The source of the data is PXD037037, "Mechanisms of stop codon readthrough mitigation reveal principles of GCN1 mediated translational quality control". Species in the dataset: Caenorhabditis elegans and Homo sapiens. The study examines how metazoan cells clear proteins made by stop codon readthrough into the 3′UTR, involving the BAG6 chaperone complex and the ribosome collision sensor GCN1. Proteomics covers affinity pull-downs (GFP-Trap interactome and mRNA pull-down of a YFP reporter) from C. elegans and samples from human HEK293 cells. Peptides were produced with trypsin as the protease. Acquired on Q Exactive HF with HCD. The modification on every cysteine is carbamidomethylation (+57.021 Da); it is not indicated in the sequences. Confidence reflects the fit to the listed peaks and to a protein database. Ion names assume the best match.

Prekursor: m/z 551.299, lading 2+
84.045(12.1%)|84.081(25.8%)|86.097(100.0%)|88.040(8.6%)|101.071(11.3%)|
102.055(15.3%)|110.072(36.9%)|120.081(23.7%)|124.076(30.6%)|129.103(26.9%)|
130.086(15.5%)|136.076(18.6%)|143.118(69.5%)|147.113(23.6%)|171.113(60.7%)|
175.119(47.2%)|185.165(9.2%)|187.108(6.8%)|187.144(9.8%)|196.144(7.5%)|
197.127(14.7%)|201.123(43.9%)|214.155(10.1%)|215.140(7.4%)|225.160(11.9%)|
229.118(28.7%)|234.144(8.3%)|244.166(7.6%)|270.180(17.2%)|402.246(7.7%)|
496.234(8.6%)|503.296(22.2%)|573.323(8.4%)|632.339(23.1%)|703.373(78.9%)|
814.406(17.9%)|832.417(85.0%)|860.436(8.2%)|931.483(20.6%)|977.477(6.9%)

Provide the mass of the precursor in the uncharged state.
1100.583 Da, from (m/z − 1.00728) × 2.

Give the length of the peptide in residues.
10 residues in total.

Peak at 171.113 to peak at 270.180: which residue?
A residue mass of 99.068, that of valine (V), matches the observed gap of 99.067.

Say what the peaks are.
y1 175.12 | y3 402.25 | y4 503.30 | y5 632.34 | y6 703.37 | y7 832.42 | y8 931.48 | b2 171.11 | b3 270.18 | a2 143.12 | int VE-CO 201.12 | int VE 229.12 | imm E-H2O 84.05 | imm L/I 86.10 | imm E 102.06

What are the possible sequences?
GLVEAETNLR - 0.99

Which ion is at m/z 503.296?
What appears at m/z 503.296 is y4, namely the last 4 residues (TNLR), charge 1+.

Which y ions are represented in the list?
y1, y3, y4, y5, y6, y7 and y8.

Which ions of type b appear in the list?
b2 and b3.